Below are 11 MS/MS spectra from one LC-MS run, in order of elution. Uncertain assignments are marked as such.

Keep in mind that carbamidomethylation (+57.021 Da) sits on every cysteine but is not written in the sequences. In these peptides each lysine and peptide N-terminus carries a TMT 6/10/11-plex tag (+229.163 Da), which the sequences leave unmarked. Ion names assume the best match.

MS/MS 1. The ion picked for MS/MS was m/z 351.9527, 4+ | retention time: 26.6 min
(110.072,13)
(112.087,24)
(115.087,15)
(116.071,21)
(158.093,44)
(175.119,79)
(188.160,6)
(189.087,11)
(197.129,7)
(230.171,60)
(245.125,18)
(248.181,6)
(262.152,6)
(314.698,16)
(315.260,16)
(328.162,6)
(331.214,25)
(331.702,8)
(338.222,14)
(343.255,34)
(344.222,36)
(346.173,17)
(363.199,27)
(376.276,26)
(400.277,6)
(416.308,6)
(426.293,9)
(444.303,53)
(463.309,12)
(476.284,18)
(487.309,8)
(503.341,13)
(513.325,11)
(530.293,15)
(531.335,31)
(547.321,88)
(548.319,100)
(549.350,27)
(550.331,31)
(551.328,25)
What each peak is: none made
Top hit: no peptide assigned

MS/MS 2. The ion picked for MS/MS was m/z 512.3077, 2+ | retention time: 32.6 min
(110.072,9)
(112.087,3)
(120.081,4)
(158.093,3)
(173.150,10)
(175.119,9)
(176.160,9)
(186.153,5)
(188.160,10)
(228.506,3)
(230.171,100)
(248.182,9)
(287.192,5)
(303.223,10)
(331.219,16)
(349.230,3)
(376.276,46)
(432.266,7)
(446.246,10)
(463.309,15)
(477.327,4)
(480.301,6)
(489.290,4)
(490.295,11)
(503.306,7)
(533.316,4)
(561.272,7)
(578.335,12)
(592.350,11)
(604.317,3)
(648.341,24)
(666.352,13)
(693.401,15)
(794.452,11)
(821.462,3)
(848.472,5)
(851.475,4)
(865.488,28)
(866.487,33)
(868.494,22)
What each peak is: none made
Top hit: none found

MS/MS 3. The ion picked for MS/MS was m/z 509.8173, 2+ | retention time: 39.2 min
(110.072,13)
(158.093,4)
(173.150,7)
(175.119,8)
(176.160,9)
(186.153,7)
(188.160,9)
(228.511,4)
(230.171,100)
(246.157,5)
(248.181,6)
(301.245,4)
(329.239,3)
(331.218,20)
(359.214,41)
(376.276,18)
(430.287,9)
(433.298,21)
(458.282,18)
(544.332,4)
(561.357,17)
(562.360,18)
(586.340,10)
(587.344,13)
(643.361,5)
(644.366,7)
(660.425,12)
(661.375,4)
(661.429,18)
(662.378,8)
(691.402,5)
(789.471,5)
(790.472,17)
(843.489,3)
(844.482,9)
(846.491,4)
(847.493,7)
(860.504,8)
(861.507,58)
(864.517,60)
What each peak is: none made
Top hit: none found

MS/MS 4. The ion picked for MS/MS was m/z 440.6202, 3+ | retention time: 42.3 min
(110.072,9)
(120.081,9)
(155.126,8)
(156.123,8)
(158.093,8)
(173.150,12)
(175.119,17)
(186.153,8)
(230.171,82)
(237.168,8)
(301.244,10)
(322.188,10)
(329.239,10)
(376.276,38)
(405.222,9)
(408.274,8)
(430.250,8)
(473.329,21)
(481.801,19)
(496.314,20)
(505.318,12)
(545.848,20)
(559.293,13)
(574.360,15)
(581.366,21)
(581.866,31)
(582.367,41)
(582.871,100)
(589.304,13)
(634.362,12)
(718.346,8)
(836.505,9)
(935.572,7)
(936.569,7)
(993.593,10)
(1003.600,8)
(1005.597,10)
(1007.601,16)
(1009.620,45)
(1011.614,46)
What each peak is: none made
Top hit: none found

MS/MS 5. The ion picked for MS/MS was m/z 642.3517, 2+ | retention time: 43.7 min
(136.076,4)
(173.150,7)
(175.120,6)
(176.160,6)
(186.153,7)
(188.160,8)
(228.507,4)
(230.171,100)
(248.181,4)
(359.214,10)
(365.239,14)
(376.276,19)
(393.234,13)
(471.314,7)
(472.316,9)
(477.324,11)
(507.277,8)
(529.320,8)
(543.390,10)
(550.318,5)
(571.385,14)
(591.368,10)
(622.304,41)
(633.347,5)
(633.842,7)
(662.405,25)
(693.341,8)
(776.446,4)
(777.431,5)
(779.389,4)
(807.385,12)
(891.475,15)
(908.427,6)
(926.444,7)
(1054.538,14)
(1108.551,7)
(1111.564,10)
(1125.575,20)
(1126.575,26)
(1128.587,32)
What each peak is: 136.076 Imm-Y; 230.171 whole tag; 365.239 a1; 376.276 y1; 393.234 b1; 477.324 y2; 507.277 b2; 591.368 y3; 622.304 b3; 633.347 p-H2O++; 633.842 p-NH3++; 662.405 y4; 693.341 b4; 777.431 y5; 779.389 a5; 807.385 b5; 891.475 y6; 908.427 b6
Top hit: YNDANTK
Certainty: fairly high

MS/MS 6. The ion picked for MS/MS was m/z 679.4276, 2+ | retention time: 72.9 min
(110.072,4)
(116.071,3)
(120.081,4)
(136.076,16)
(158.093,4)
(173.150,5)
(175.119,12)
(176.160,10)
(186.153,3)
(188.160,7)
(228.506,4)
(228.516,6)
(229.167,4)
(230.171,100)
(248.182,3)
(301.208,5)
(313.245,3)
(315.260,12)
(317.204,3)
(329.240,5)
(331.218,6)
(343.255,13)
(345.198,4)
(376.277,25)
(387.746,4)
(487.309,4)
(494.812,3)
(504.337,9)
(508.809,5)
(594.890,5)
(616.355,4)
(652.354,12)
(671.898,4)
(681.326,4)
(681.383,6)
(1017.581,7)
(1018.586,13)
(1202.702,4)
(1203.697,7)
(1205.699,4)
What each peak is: none made
Top hit: no reliable match

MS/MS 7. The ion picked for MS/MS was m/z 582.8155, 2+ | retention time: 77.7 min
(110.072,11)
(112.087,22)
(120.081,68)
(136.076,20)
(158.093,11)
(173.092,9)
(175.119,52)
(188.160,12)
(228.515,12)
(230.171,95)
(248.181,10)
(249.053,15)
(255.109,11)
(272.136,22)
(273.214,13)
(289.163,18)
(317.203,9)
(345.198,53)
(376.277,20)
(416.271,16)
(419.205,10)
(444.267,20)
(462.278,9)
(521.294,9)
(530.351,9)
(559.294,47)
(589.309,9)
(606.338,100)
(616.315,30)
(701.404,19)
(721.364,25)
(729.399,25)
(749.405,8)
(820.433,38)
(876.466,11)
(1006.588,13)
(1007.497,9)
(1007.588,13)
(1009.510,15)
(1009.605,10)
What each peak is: 112.087 Imm-R-NH3; 120.081 Imm-F; 158.093 y1-NH3; 175.119 y1; 230.171 whole tag; 272.136 y2-NH3; 289.163 y2; 317.203 a1; 345.198 b1; 416.271 a2; 444.267 b2; 721.364 y6; 820.433 y7; 876.466 b6
Top hit: DVGFLDNR
Certainty: low

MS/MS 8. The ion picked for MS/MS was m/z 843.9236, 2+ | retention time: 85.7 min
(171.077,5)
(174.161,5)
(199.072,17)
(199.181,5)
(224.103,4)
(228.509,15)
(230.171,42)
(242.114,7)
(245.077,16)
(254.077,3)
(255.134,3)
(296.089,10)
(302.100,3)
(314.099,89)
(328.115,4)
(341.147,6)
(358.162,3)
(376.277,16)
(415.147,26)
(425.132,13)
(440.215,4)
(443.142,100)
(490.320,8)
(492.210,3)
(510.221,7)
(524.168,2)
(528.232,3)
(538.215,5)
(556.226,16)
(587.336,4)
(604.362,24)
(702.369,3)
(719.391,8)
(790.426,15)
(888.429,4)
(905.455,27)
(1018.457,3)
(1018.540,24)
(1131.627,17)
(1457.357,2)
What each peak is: none made
Top hit: no confident match

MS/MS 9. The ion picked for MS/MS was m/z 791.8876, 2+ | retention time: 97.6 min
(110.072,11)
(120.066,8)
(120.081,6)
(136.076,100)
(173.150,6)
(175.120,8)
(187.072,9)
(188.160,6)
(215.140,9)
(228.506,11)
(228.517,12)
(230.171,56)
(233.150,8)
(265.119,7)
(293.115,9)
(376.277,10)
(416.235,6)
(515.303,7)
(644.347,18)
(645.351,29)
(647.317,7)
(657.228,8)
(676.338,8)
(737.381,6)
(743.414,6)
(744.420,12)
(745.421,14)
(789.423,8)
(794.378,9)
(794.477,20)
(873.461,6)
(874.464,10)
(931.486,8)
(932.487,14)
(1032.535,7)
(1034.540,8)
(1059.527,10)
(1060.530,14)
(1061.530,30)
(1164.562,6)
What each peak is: none made
Top hit: unidentified

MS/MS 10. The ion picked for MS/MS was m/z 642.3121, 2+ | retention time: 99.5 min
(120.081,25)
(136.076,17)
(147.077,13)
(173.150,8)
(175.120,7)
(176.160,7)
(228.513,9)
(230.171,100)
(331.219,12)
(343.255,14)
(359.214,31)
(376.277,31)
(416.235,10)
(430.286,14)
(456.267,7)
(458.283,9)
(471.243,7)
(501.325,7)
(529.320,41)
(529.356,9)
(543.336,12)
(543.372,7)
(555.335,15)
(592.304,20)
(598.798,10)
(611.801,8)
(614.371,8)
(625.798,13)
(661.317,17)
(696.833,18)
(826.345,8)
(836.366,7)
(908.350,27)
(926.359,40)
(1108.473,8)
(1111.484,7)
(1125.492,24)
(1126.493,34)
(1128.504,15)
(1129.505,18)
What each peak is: none made
Top hit: not identified

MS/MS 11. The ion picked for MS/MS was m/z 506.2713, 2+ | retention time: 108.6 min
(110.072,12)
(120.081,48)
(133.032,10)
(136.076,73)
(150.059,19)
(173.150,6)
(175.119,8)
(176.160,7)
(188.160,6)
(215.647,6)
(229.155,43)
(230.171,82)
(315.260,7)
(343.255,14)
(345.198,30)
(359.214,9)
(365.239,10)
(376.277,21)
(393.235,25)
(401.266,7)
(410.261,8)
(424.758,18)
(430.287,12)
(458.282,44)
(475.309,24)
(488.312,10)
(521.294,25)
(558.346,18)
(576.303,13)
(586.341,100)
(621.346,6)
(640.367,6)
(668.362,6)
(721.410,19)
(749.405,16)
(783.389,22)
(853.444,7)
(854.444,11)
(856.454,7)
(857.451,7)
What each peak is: none made
Top hit: unidentified

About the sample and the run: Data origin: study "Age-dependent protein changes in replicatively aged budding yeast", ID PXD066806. Sample organism: Saccharomyces cerevisiae. Sample details: strain: BY4743 (diploid); material: isolated nuclei. Proteolysis was carried out with trypsin. Instrument = Q Exactive.